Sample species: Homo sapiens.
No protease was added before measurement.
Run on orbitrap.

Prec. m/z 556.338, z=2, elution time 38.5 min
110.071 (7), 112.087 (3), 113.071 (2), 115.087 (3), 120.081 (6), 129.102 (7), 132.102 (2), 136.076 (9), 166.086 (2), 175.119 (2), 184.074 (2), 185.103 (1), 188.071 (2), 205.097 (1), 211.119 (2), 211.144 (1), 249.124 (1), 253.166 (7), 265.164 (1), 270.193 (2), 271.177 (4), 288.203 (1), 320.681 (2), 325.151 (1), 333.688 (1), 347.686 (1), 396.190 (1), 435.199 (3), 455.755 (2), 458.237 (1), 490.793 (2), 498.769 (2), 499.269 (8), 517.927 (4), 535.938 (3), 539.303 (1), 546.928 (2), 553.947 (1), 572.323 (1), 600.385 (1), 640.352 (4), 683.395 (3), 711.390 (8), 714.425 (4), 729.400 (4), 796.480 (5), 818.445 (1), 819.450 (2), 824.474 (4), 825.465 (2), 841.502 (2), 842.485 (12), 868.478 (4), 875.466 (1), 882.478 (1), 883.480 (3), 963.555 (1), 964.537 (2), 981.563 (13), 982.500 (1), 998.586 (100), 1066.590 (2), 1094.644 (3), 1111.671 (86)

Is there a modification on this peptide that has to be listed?
No, there is none to report.

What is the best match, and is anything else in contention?
IRQNQALRL
Confidence: 99%

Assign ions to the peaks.
998.586 is y8+, 1111.671 is parent+, 981.563 is y8-NH3+, 842.485 is y7+, 711.390 is b6+, 253.166 is b2-NH3+, 796.480 is a7+, 824.474 is b7+, 640.352 is b5+, 714.425 is y6+, 271.177 is y2-NH3+, 683.395 is a6+, 112.087 is Imm-R-NH3, 490.793 is b8++, 825.465 is y7-NH3+, 270.193 is b2+, 132.102 is y1+, 320.681 is b5++, 288.203 is y2+, 600.385 is y5+, 963.555 is b8-NH3+, 347.686 is b6-NH3++

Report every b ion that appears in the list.
b2, b5, b6, b7 and b8.

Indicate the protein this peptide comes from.
Major vault protein (MVP, Q14764), residues 168 to 176.